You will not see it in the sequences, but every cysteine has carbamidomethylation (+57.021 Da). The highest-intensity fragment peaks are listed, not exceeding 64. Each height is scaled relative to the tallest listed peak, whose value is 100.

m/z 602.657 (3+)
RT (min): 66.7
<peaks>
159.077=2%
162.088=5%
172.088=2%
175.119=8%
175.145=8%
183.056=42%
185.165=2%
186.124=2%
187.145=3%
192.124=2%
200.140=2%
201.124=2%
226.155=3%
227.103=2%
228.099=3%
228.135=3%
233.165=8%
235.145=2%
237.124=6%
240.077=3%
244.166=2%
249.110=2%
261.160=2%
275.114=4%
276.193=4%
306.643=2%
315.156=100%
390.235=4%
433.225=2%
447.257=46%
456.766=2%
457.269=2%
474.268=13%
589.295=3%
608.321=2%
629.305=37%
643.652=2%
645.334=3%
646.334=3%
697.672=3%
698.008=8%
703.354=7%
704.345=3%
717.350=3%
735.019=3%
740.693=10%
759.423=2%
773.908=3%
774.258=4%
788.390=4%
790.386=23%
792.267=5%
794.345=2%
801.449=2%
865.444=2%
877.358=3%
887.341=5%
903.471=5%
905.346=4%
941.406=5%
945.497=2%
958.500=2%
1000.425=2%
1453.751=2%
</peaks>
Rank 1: LFPKFSQGLAQDPTTR (90%)
Theoretical neutral mass: 1804.9472 Da | Cleavages seen: 7 of 15 | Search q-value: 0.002 | Protein: Photosystem I P700 chlorophyll a apoprotein A2 (psaB, P09144) | Taxon: Chlamydomonas reinhardtii | Neutral mass: 1804.949 Da | Order not shown by the fragments: L1-F2, P3-Q7, G8-L9, P13-T15
Peak labels:
175.119  y1
233.165  a2
235.145  b4-NH3++
261.160  b2
474.268  y4
589.295  y5
717.350  y6
788.390  y7
958.500  y9

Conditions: Biological source: Chlamydomonas reinhardtii. Enzyme: trypsin. Instrument used: Orbitrap Exploris 480.